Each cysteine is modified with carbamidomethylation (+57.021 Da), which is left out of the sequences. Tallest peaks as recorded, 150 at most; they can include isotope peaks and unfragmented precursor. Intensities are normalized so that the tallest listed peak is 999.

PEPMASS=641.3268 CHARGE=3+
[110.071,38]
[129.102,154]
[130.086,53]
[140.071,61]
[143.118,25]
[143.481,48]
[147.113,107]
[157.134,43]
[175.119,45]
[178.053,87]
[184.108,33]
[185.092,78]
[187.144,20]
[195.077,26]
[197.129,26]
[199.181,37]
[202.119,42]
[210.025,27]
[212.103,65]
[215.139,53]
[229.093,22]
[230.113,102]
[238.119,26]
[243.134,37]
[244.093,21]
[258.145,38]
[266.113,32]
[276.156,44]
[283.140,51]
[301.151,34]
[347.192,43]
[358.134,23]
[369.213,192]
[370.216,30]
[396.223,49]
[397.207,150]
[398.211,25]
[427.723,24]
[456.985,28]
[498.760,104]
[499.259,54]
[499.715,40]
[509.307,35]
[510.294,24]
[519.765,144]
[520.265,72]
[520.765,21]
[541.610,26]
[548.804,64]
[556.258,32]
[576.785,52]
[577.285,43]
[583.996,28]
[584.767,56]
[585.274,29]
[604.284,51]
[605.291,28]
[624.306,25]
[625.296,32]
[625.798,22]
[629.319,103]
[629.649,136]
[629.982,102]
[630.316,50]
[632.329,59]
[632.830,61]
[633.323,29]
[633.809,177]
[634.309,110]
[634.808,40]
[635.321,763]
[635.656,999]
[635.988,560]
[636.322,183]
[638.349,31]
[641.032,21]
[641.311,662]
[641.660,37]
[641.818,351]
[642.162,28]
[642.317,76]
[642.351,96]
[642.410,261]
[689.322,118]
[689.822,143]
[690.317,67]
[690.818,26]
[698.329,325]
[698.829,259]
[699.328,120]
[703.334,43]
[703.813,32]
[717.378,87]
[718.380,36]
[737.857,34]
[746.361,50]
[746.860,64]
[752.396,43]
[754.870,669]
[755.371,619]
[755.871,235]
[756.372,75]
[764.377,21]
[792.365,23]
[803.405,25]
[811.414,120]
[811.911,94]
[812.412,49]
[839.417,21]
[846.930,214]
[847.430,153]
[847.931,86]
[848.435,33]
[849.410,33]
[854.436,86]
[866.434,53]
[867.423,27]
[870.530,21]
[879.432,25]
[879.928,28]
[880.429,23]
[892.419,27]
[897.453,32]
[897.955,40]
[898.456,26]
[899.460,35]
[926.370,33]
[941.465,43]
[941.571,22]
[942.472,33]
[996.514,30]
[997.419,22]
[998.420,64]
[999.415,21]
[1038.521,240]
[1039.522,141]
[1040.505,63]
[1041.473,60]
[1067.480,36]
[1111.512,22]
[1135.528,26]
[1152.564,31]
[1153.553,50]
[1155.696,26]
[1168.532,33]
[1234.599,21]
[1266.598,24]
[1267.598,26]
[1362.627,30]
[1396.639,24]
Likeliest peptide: QTAIIENNPSHLEQAEK 0.99
Modifications: none | Chemical formula: C81H132N24O30 | Calculated mass: 1920.9541 Da | Error: +2.3 ppm | Cleavages seen: 14 of 16 | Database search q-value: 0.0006 | From protein: Chromosome condensation protein dpy-27 (dpy-27, P48996) | Residues whose order the peaks leave open: L12-Q14
Annotated peaks:
mz,ion
110.071,immonium H
129.102,y1-H2O
130.086,y1-NH3
147.113,y1
185.092,internal-PS
202.119,a2
212.103,b2-H2O
215.139,internal-IE-CO
229.093,internal-NN
230.113,b2
243.134,internal-IE
244.093,internal-EN
258.145,y2-H2O
276.156,y2
283.140,b3-H2O
301.151,b3
347.192,y3
358.134,internal-ENN
396.223,b4-H2O
397.207,b4-NH3
398.211,b4-NH3+i
427.723,y7²⁺
509.307,b5-H2O
510.294,b5-NH3
519.765,y9²⁺
520.265,y9²⁺+i
520.765,y9²⁺+2i
576.785,y10²⁺
577.285,y10²⁺+i
625.296,y11-NH3²⁺
625.798,y11-NH3²⁺+i
633.809,y11²⁺
634.309,y11²⁺+i
634.808,y11²⁺+2i
635.321,prec-H2O³⁺
635.656,prec-NH3³⁺
635.988,prec-NH3³⁺+i
636.322,prec-NH3³⁺+2i
638.349,b6-H2O
689.322,y12-H2O²⁺
689.822,y12-H2O²⁺+i
698.329,y12²⁺
698.829,y12²⁺+i
699.328,y12²⁺+2i
717.378,y6
718.380,y6+i
746.361,y13-NH3²⁺
746.860,y13-NH3²⁺+i
752.396,b7-H2O
754.870,y13²⁺
755.371,y13²⁺+i
755.871,y13²⁺+2i
756.372,y13²⁺+3i
811.414,y14²⁺
811.911,y14²⁺+i
812.412,y14²⁺+2i
846.930,y15²⁺
847.430,y15²⁺+i
847.931,y15²⁺+2i
848.435,y15²⁺+3i
854.436,y7
866.434,b8-H2O
867.423,b8-NH3
879.432,b16-H2O²⁺
879.928,b16-H2O²⁺+i
880.429,b16-H2O²⁺+2i
897.453,y16²⁺
897.955,y16²⁺+i
898.456,y16²⁺+2i
941.465,y8
942.472,y8+i
1038.521,y9
1039.522,y9+i
1135.528,y10-NH3
1152.564,y10
1266.598,y11
1267.598,y11+i

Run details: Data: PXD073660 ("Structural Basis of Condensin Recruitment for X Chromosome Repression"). Organism: Caenorhabditis elegans. The sample: treatment: BS3 cross-linking; dose: 0.5 mM BS3; extract: in-gel trypsin digest of cross-linked bands. Peptides were produced with trypsin as the protease. Acquired on Orbitrap Ascend.